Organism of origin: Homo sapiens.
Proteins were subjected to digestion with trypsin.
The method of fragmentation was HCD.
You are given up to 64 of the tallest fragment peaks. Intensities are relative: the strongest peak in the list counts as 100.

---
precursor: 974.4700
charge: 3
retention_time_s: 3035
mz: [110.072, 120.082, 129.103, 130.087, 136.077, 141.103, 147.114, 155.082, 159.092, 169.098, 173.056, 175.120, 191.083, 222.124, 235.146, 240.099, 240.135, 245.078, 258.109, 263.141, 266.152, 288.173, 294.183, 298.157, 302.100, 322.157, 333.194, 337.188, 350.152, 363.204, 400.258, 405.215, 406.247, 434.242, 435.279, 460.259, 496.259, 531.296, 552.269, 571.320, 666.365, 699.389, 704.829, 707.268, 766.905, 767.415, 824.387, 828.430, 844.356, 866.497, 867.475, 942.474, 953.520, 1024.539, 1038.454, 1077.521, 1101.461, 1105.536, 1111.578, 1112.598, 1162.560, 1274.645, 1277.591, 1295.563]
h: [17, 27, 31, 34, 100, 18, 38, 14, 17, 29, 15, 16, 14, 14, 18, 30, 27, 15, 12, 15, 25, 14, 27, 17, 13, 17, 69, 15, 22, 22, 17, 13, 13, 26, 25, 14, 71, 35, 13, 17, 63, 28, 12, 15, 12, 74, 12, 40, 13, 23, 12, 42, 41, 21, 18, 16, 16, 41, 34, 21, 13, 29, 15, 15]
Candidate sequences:
- APAPPPPAEGGYGDEQIYSASVTGLYWK (prob. 90%)
Modifications: none
Monoisotopic mass: 2920.3919 Da
Precursor mass error: -1.3 ppm
Explained intensity: 72%
Backbone bonds with an ion: 19 of 27
Source protein: Tigger transposable element-derived protein 5 (TIGD5, Q53EQ6)
Position in protein: 220-247
Species: Homo sapiens
Precursor neutral mass: 2920.388 Da
What each peak is:
- 136.077: immonium Y
- 767.415: y6
- 496.259: y3
- 333.194: y2
- 666.365: y5
- 942.474: b11
- 1105.536: b12
- 953.520: y8
- 828.430: b9
- 147.114: y1
- 531.296: b6
- 1111.578: y10
- 130.087: y1-NH3
- 129.103: y1-H2O
- 240.099: internal EQ-H2O
- 1274.645: y11
- 169.098: b2
- 699.389: b8
- 240.135: b3
- 434.242: b5
- 266.152: internal PAP
- 363.204: internal PAPP
- 350.152: internal YW
- 141.103: a2
- 322.157: internal YW-CO
- 159.092: immonium W
- 1277.591: b14
- 173.056: internal GD
- 245.078: internal DE
- 337.188: b4
- 222.124: b3-H2O
- 460.259: internal PAPPP
- 406.247: a5
- 1162.560: b13
- 302.100: internal GDE
- 405.215: internal QIY
- 258.109: internal EQ